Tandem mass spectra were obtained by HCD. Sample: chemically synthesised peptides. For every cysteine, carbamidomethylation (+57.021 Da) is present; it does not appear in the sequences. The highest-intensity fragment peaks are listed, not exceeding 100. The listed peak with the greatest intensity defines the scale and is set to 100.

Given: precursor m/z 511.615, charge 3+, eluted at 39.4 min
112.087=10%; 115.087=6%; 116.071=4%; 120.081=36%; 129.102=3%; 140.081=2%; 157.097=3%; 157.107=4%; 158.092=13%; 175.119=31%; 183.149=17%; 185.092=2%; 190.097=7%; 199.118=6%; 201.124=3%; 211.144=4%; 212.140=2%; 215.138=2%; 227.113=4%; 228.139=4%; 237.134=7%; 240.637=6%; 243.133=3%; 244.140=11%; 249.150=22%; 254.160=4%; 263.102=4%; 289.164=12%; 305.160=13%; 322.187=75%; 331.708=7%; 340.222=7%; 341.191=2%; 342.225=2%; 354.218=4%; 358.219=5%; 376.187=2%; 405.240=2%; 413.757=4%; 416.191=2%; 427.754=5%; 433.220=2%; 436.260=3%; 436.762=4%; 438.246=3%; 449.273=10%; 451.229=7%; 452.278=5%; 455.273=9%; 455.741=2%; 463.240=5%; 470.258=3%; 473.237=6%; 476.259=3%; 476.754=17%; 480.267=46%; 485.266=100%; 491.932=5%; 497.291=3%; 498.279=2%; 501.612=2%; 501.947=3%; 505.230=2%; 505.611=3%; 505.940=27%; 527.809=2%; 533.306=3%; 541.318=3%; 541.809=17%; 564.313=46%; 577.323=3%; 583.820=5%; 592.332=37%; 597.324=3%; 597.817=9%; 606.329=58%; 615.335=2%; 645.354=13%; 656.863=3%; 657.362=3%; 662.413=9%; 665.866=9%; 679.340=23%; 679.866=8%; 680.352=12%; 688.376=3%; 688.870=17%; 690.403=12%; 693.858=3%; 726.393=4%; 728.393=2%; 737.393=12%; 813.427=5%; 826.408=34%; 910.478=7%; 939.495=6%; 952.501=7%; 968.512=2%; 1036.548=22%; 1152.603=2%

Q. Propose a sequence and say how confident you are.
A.
1. RSPRPIFDLEFR - 0.99

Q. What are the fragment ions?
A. 112.087 R-NH3 immonium, 120.081 F immonium, 157.097 int(SP-CO), 157.107 y(1)-H2O+, 158.092 y(1)-NH3+, 175.119 y(1)+, 183.149 int(PI-CO), 185.092 int(SP), 211.144 int(PI), 215.138 int(LE-CO), 227.113 b(2)-NH3+, 240.637 b(4)-NH3++, 243.133 int(LE), 244.140 b(2)+, 249.150 b(4)++, 254.160 int(PR), 263.102 int(FD), 289.164 b(5)-NH3++, 305.160 y(2)-NH3+, 322.187 y(2)+, 341.191 b(3)+, 354.218 b(6)++, 376.187 int(IFD), 427.754 b(7)++, 433.220 y(3)-H2O+, 438.246 int(SPRP), 451.229 y(3)+, 473.237 int(PIFD), 476.259 b(8)-H2O++, 476.754 b(8)-NH3++, 480.267 b(4)-NH3+, 485.266 b(8)++, 497.291 b(4)+, 505.230 int(FDLE), 505.611 parent-H2O+++, 505.940 parent-NH3+++, 541.809 b(9)++, 564.313 y(4)+, 577.323 b(5)-NH3+, 597.324 b(10)-H2O++, 597.817 b(10)-NH3++, 606.329 b(10)++, 645.354 y(10)++, 679.340 y(5)+, 679.866 b(11)++, 680.352 y(11)-NH3++, 688.870 y(11)++, 690.403 b(6)-NH3+, 726.393 int(PRPIFD), 826.408 y(6)+, 939.495 y(7)+, 952.501 b(8)-NH3+, 1036.548 y(8)+